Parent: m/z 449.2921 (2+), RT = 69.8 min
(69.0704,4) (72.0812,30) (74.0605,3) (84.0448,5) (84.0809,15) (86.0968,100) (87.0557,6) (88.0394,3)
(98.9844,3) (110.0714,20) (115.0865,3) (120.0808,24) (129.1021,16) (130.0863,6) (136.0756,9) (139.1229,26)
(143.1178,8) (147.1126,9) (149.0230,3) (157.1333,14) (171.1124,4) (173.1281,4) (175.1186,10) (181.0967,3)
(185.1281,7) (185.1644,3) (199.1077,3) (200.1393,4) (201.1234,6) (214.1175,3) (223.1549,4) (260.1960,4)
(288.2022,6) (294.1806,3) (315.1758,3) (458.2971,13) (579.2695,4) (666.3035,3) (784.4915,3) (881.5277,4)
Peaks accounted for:
y1 +K: 147.1126
y2 +I: 260.1960
y4 +PT: 458.2971
y8: 784.4915
b2 +IA: 185.1281
y1-H2O: 129.1021
y1-NH3: 130.0863
a2: 157.1333
internal-AAA: 214.1175
imm T: 74.0605
imm K-NH3: 84.0809
imm L/I: 86.0968
Interpretation: IAAAIPTIK
Confidence in the match: 99%
Alternatives: -
PTMs: none
Formula: C42H76N10O11
Precursor mass error: +0.2 ppm
Share of listed intensity explained: 48%
Backbone bonds with an ion: 5 of 8
From protein: Phosphoglycerate kinase (PGK, P41759)
Organism: Schistosoma mansoni
Neutral mass: 896.570 Da

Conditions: Sample organism: Schistosoma mansoni. Experimental condition: material: male posterior third (back end); time: adult, 45 days after mouse infection; sex: male. For digestion, trypsin was used.